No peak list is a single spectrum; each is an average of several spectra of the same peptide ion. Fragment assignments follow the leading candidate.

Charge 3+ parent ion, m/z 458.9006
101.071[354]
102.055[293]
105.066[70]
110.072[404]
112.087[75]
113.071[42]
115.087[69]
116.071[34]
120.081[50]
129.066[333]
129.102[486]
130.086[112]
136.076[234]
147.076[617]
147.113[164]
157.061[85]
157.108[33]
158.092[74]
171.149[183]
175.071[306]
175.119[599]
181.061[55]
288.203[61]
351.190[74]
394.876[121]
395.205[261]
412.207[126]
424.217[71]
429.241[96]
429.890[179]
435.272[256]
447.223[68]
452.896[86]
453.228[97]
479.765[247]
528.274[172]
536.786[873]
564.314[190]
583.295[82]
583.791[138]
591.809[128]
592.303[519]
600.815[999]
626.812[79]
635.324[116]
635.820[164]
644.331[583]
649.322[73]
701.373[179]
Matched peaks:
- 101.071: immonium Q
- 102.055: immonium E
- 110.072: immonium H
- 112.087: immonium R-NH3
- 120.081: immonium F
- 147.076: a2
- 157.061: b2-H2O
- 157.108: y1-H2O
- 158.092: y1-NH3
- 175.071: b2
- 175.119: y1
- 288.203: y2
- 351.190: y5 2+
- 429.241: y6 2+
- 429.890: y10 3+
- 435.272: y3
- 452.896: precursor-H2O 3+
- 453.228: precursor-NH3 3+
- 479.765: y7 2+
- 528.274: y8-NH3 2+
- 536.786: y8 2+
- 564.314: y4
- 592.303: y9-NH3 2+
- 635.324: y10-H2O 2+
- 635.820: y10-NH3 2+
- 644.331: y10 2+
- 701.373: y5
Candidates, best first:
#1 SSQNTRHEFLR: 0.99
Modified residues: none; Formula: C57H91N21O19; Calculated mass: 1373.6800 Da; Share of listed intensity explained: 63%; Source protein: GTP cyclohydrolase 1 (folE, P0A6T5); Organism: Escherichia coli; Residues whose order the peaks leave open: none

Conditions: Sample organism: Escherichia coli. Fragmentation | HCD.